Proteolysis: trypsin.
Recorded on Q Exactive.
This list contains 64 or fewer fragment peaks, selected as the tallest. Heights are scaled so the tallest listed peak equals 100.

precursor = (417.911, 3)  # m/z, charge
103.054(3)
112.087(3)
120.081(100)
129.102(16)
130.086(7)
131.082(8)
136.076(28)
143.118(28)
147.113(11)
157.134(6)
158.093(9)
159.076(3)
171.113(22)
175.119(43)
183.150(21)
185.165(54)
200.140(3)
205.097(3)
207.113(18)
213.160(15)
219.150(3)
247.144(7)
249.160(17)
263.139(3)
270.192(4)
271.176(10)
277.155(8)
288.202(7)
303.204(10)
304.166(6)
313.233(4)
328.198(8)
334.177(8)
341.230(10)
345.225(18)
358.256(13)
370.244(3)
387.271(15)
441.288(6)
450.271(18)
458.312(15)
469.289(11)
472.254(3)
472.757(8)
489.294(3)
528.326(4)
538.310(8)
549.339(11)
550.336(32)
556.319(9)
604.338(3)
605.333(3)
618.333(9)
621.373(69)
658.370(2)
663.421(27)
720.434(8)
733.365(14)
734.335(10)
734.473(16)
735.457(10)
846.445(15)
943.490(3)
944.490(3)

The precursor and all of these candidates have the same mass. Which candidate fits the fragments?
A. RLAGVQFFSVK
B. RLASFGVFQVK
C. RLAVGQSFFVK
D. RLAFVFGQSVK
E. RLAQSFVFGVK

E
Compare the matched b and y ions: 4 for A, 3 for B, 4 for C, 3 for D and 8 for E.

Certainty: confident, 99%
Peak identities: imm(F) at 120.081; y4 at 450.271; y1-H2O at 129.102; y1 at 147.113; b4 at 469.289; y5 at 549.339; b3 at 341.230; y3 at 303.204; b5 at 556.319; b5-H2O at 538.310; internal-SFV at 334.177; y1-NH3 at 130.086; internal-VFG at 304.166; a5 at 528.326; b2 at 270.192; a3 at 313.233; imm(R-NH3) at 112.087